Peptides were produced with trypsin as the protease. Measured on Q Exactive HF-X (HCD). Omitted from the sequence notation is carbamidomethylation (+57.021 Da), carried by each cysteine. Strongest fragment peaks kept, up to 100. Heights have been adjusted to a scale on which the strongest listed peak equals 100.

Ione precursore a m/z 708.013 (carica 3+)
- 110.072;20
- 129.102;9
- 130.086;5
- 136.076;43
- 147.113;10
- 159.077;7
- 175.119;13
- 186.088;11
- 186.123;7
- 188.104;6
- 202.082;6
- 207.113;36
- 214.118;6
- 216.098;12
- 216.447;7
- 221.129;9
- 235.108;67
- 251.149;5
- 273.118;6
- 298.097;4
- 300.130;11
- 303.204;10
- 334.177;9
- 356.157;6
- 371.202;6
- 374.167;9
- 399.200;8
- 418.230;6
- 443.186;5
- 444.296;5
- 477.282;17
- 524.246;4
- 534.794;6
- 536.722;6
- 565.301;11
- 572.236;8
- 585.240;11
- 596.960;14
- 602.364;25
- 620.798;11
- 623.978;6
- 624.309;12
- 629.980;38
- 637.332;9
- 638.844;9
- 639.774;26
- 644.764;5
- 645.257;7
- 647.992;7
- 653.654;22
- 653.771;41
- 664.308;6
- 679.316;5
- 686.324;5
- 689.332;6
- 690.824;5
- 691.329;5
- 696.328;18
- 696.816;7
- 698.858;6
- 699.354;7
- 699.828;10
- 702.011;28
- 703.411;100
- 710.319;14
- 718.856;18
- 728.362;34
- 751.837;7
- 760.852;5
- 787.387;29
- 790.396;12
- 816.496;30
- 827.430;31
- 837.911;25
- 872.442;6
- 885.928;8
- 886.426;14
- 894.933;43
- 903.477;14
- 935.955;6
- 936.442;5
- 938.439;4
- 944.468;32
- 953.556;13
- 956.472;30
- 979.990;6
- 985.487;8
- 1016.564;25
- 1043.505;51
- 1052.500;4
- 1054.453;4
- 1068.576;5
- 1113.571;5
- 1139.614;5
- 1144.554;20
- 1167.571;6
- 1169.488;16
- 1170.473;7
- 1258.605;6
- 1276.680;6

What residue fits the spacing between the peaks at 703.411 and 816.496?
The interval measures 113.085 and matches leucine or isoleucine (L/I), residue mass 113.084.

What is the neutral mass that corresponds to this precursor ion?
Neutral mass: 2121.017 Da; formula: (m/z − 1.00728) × 3.

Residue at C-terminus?
Arginine [R].

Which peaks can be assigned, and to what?
175.119,y1
444.296,y4
602.364,y6
703.411,y7
816.496,y8
953.556,y9
477.282,y9²⁺
1068.576,y10
534.794,y10²⁺
1139.614,y11
1276.680,y12
638.844,y12²⁺
718.856,y13²⁺
787.387,y14²⁺
837.911,y15²⁺
894.933,y16²⁺
596.960,y16³⁺
944.468,y17²⁺
629.980,y17³⁺
979.990,y18²⁺
235.108,b2
334.177,b3
686.324,b6
1054.453,b9
1169.488,b10
585.240,b10²⁺
653.771,b11²⁺
710.319,b12²⁺
885.928,y16-H2O²⁺
886.426,y16-NH3²⁺
935.955,y17-NH3²⁺
644.764,b11-H2O²⁺
645.257,b11-NH3²⁺
751.837,b13-H2O²⁺
207.113,a2
702.011,parent-H2O³⁺
159.077,internal TG
186.123,internal VN-CO
188.104,internal NT-CO
214.118,internal VN
216.098,internal NT
251.149,internal HI
298.097,internal HC
110.072,immonium H
136.076,immonium Y

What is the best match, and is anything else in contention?
YAVNTHCHADHITGTGVLR
Estimated probability: 0.99
Also possible: n/a